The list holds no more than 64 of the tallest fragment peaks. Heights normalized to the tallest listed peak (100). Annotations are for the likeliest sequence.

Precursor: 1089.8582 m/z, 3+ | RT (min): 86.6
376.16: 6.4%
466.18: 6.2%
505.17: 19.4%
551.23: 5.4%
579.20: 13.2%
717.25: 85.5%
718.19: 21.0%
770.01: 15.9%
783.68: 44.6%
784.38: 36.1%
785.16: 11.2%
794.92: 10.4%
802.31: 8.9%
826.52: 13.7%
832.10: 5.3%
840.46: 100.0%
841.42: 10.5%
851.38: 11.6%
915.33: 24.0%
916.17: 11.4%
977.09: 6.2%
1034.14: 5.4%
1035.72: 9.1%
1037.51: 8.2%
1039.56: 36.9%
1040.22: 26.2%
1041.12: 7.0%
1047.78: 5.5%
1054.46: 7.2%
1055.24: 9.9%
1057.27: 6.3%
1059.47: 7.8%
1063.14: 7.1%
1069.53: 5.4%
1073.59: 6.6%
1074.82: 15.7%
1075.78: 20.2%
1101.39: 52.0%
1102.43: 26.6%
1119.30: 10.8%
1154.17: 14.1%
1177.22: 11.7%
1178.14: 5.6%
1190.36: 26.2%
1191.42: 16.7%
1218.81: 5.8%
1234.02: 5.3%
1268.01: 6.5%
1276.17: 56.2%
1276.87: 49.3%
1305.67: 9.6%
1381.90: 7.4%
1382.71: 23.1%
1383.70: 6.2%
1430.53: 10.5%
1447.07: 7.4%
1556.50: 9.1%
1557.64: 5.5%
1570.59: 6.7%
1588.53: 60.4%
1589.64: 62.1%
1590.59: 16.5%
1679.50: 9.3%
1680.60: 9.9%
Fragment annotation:
y1 +K(tmt) 376.16
y2 +E 505.17
y4 +PD 717.25
y8 1119.30
y9 +A 1190.36
y12 +PWD 1588.53
y12²⁺ 794.92
y13²⁺ +L 851.38
y16²⁺ +C(cam)AH 1035.72
y18²⁺ +WP 1177.22
y19²⁺ +L 1234.02
y22²⁺ +GQI 1382.71
b5 802.31
b6 +L 915.33
b7 +W 1101.39
b11²⁺ 783.68
b12²⁺ +L 840.46
b15²⁺ +PWD 1039.56
b18²⁺ +AGT 1154.17
b20²⁺ +ED 1276.17
b22²⁺ +PD 1381.90
b23²⁺ +E 1447.07
y12-H2O 1570.59
b16²⁺ or y17-H2O²⁺ 1074.82
y4 iso1 718.19
b6 iso1 916.17
b7 iso1 1102.43
y9 iso1 1191.42
y12 iso1 1589.64
Best candidate: (tmt)-NC(cam)GQILWPC(cam)AHLPWDAGTEDPDEK(tmt) (secure, 99%)
Elemental formula: C138[13C]8H217N35[15N]2O44S2 | Precursor error: -0.1 ppm | Intensity explained: 67% | Source protein: Protein dispatched homolog 2 (Disp2, Q8CIP5) | Taxon: Mus musculus | Neutral mass: 3266.553 Da | Order not fixed by the main ion series: N1-C2, G3-I5, C9-H11, P13-D15, G17-T18, E19-D20, P21-D22

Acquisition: The sample under study is from Mus musculus. Digested with trypsin. Tandem mass spectra were obtained by CID. Low-resolution MS/MS; allow 0.5 m/z on fragment masses.